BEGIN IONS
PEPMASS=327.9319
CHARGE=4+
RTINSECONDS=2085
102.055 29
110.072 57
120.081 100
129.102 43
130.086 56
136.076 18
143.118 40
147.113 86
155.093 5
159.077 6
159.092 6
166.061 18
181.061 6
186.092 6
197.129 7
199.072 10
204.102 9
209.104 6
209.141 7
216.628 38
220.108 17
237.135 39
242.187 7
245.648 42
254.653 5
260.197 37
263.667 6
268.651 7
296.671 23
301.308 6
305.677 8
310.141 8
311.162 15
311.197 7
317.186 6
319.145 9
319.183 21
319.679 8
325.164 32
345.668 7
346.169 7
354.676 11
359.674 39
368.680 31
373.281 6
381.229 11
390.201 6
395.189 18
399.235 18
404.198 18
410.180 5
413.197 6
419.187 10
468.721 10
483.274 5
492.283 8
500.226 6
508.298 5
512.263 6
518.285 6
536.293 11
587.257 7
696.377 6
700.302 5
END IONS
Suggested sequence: VHFQHSAELIK (confidence 0.99)
Modified residues: none
Molecular formula: C60H93N17O16
Calculated monoisotopic mass: 1307.6986 Da
Precursor mass error: -0.1 ppm
Intensity explained: 56%
Backbone bonds with an ion: 8 of 10
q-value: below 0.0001
Protein match: Inactive dipeptidyl peptidase 10 (Dpp10, Q6NXK7)
Residues: 731-741
Taxon: Mus musculus
Order not fixed by the main ion series: V1-H2, F3-Q4
Matched peaks:
m/z 147.11: y1
m/z 260.20: y2
m/z 373.28: y3
m/z 237.14: b2
m/z 512.26: b4
m/z 325.16: b5++
m/z 368.68: b6++
m/z 404.20: b7++
m/z 468.72: b8++
m/z 129.10: y1-H2O
m/z 130.09: y1-NH3
m/z 242.19: y2-H2O
m/z 359.67: b6-H2O++
m/z 395.19: b7-H2O++
m/z 209.14: a2
m/z 159.08: int(SA)
m/z 500.23: int(FQHS)
m/z 102.06: E immonium
m/z 110.07: H immonium
m/z 120.08: F immonium

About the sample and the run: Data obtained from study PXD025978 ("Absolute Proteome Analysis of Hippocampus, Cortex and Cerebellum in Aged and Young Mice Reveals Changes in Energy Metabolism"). Organism: Mus musculus. Brain regions lysed in SDS; MED FASP digestion with LysC then trypsin without cysteine alkylation; LC-MS/MS on Q Exactive HF; MaxQuant analysis with total protein approach quantification. Sample conditions: strain: C57BL/10J; extract: SDS lysate, MED FASP LysC and trypsin digest. Protein digestion was performed with trypsin. The mass spectrometer used was Q Exactive HF, with HCD as the fragmentation method.